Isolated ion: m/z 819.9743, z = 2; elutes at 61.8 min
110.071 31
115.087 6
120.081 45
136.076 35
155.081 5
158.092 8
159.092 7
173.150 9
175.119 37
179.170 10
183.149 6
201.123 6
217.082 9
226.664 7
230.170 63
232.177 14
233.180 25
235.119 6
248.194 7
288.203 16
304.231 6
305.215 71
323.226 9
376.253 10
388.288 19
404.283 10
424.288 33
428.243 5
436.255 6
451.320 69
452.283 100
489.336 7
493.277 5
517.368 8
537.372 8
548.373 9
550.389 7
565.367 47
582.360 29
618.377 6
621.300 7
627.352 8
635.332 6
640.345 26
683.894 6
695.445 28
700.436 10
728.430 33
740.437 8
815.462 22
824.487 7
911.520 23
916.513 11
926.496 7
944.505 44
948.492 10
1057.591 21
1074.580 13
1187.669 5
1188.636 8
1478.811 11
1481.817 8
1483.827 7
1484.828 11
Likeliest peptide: (tmtpro)-FLYSELMK(tmtpro)
Est. probability: 99%
Elemental formula: C65[13C]14H125N11[15N]4O19S
Calculated mass: 1637.9348 Da
Precursor error: -0.5 ppm
Matched intensity: 59%
Bonds covered: 7 of 7
From protein: Double-stranded RNA-specific adenosine deaminase (ADAR, P55265)
Residues: 922-929
Measured neutral mass: 1637.934 Da
Interpreted peaks: F immonium at 120.081 | Y immonium at 136.076 | int SE at 217.082 | tag ion at 305.215 | a1 at 424.288 | y1 at 451.320 | b1 at 452.283 | a2 at 537.372 | b2 at 565.367 | y2 at 582.360 | y3 at 695.445 | a3 at 700.436 | b3 at 728.430 | b4 at 815.462 | y4 at 824.487 | y5 at 911.520 | a5 at 916.513 | b5-H2O at 926.496 | b5 at 944.505 | b6 at 1057.591 | y6 at 1074.580 | y7 at 1187.669 | b7 at 1188.636

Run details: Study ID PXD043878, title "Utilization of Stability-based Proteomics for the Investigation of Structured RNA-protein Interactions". Origin (species): Homo sapiens. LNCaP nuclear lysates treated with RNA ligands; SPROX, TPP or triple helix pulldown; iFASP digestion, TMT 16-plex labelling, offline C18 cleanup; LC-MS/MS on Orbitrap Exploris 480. Sample details: strain: LNCaP; material: nuclear lysate. The digest was prepared with trypsin. Precursors were fragmented using HCD; instrument: Orbitrap Exploris 480.